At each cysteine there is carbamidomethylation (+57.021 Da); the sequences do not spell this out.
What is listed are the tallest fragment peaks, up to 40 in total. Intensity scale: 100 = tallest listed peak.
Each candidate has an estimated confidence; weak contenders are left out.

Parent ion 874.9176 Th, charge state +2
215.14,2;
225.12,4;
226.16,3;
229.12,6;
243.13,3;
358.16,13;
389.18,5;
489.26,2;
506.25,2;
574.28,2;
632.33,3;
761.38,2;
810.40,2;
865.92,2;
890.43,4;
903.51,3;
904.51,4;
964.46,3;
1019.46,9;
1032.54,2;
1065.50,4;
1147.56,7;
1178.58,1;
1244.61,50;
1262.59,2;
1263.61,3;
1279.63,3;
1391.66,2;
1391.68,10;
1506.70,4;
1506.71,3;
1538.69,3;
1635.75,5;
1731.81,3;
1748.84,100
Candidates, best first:
- [Acetyl]-SIDFPKEEENTIER, 99%
Modifications: acetylation on the N-terminus; Mass error: -3.3 ppm; Bonds covered: 9 of 13; Species: Sordaria macrospora; Order not fixed by the main ion series: N10-R14
Peak identities:
- a2, 215.14
- b2-18, 225.12
- PK internal, 226.16
- ID internal, 229.12
- b2, 243.13
- b3, 358.16
- y9^2, 574.28
- y5, 632.33
- y6, 761.38
- y13^2, 810.40
- precursor-18^2, 865.92
- y7, 890.43
- y8, 1019.46
- y9, 1147.56
- y10, 1244.61
- y11, 1391.68
- y12, 1506.70
- precursor, 1748.84

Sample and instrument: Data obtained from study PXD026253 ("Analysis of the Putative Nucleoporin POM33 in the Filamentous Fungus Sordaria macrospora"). Taxon: Sordaria macrospora. Recorded for this sample: material: mycelium; medium: biomalt maize medium (BMM), liquid; time: 3 days growth; extract: anti-TagRFP-T pulldown, in-gel tryptic digest. The protease here was trypsin. For these measurements the instrument was Q Exactive HF. Fragments with a clear isotope pattern were recalculated as singly charged ions.